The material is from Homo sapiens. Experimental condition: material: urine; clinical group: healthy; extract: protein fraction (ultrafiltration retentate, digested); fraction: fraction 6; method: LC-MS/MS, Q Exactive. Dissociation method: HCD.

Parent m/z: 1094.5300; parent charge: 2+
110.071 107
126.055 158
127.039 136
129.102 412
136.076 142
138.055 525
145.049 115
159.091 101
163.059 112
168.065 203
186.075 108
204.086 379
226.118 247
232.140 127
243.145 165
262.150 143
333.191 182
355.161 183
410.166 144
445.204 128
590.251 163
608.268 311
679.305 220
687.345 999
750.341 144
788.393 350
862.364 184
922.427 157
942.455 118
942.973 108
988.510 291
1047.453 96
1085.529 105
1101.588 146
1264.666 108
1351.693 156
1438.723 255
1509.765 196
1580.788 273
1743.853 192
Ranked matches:
  SN[Deamidated]NKYAASSYLSLTPEQWK (0.55)
  SNN[Deamidated]KYAASSYLSLTPEQWK (0.45)
Positional isomers that this scan does not fully resolve.
Precursor neutral mass: 2187.045 Da
Matched peaks, taking the likeliest candidate: {"333.191": "y2", "687.345": "y5", "788.393": "y6", "988.510": "y8", "1101.588": "y9", "1264.666": "y10", "1351.693": "y11", "1438.723": "y12", "1509.765": "y13", "1580.788": "y14", "1743.853": "y15", "445.204": "b4", "608.268": "b5", "679.305": "b6", "750.341": "b7", "129.102": "y1-H2O", "590.251": "b5-H2O", "1085.529": "parent-H2O(2+)", "243.145": "int. NK", "355.161": "int. PEQ", "136.076": "immonium Y", "159.091": "immonium W"}